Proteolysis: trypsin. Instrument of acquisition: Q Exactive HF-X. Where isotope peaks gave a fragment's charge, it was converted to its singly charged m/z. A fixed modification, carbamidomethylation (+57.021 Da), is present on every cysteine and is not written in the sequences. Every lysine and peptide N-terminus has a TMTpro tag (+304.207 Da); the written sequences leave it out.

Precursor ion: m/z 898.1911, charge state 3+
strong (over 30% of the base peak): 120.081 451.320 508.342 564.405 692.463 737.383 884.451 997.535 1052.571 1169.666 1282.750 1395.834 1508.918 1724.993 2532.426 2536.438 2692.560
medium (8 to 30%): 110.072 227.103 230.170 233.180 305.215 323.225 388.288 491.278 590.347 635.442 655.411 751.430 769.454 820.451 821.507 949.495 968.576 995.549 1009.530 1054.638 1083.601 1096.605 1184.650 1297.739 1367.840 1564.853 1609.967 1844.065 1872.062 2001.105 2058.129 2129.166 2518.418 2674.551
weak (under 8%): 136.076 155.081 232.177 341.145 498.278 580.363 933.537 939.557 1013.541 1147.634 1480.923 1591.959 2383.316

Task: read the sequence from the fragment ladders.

The precursor ion at m/z 898.1911 carries charge 3+, so its neutral mass is 2691.551 Da.

y ions read from the C-terminal end; the starting point is water plus a proton (19.018):
y1 451.320: +432.302 = K(+304.21)
y2 564.405: +113.085 = L/I
y3 635.442: +71.037 = A
y4 692.463: +57.021 = G
y5 821.507: +129.044 = E
y6 968.576: +147.069 = F
y7 1083.601: +115.025 = D
y8 1184.650: +101.049 = T
y9 1297.739: +113.089 = L/I
Subtract the last y ion from the whole peptide (MH+): 1394.82 = a gap that this step does not resolve

b fragments, read from the N-terminus, starting with one proton (1.007):
b(n) 1054.638: +1053.631 = a gap that this step does not resolve
b(n) 1169.666: +115.028 = D
b(n) 1282.750: +113.084 = L/I
b(n) 1395.834: +113.084 = L/I
b(n) 1508.918: +113.084 = L/I
b(n) 1609.967: +101.049 = T
b(n) 1724.993: +115.026 = D
b(n) 1872.062: +147.069 = F
b(n) 2001.105: +129.043 = E
b(n) 2058.129: +57.024 = G
b(n) 2129.166: +71.037 = A
Beyond the last b ion, up to the whole peptide (MH+, less water): 545.38 = a gap (could be K(+304.21) + L/I, in either order)

Sequence with mass gaps: <1053.631>DLLLTDFEGALK. I and L are not distinguished.

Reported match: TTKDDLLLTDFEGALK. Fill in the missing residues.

1053.631: [TMTpro]-TTK[TMTpro]D, 1053.632 by calculation
The peptide's calculated mass is 2691.552 Da.

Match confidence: confident
Fragment assignments:
immonium F: 120.081
whole tag: 305.215
y1: 451.320
y2: 564.405
y3: 635.442
y4: 692.463
y5: 821.507
y6: 968.576
b4: 1054.638
y7: 1083.601
b5: 1169.666
y8: 1184.650
b6: 1282.750
y9: 1297.739
a7: 1367.840
b7: 1395.834
a8: 1480.923
b8: 1508.918
b9-H2O: 1591.959
b9: 1609.967
b10: 1724.993
a11: 1844.065
b11: 1872.062
b12: 2001.105
b13: 2058.129
b14: 2129.166
p: 2692.560